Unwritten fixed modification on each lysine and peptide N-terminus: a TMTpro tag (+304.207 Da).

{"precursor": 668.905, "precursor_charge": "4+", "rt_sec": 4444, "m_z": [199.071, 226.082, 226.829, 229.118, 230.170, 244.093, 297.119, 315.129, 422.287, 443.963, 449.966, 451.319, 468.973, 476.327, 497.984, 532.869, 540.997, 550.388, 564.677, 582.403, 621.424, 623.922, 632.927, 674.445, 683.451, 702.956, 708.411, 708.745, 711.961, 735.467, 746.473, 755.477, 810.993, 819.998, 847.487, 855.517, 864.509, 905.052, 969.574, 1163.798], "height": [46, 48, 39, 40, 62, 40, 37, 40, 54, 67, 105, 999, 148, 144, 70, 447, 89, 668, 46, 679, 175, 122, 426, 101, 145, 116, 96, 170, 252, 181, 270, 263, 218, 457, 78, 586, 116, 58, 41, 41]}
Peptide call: KTLLVTTGSEAVENAVK - 0.99
PTMs: only the fixed ones
Elemental formula: C100[13C]21H209N23[15N]6O36
Intensity explained: 87%
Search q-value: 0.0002
Neutral mass: 2671.591 Da
Stretches of unproven order: K1-L3
Annotation: 451.319 (y1); 550.388 (y2); 621.424 (y3); 735.467 (y4); 864.509 (y5); 476.327 (b3^2+); 532.869 (b4^2+); 1163.798 (b5); 582.403 (b5^2+); 632.927 (b6^2+); 683.451 (b7^2+); 711.961 (b8^2+); 755.477 (b9^2+); 819.998 (b10^2+); 855.517 (b11^2+); 905.052 (b12^2+); 969.574 (b13^2+); 847.487 (y5-NH3); 623.922 (b6-H2O^2+); 674.445 (b7-H2O^2+); 702.956 (b8-H2O^2+); 746.473 (b9-H2O^2+); 810.993 (b10-H2O^2+); 226.082 (internal EN-H2O); 229.118 (internal VE); 244.093 (internal EN); 297.119 (internal ENA-H2O); 315.129 (internal ENA)

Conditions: The proteins had been digested by trypsin. What were the spectra measured on? Orbitrap Fusion Lumos.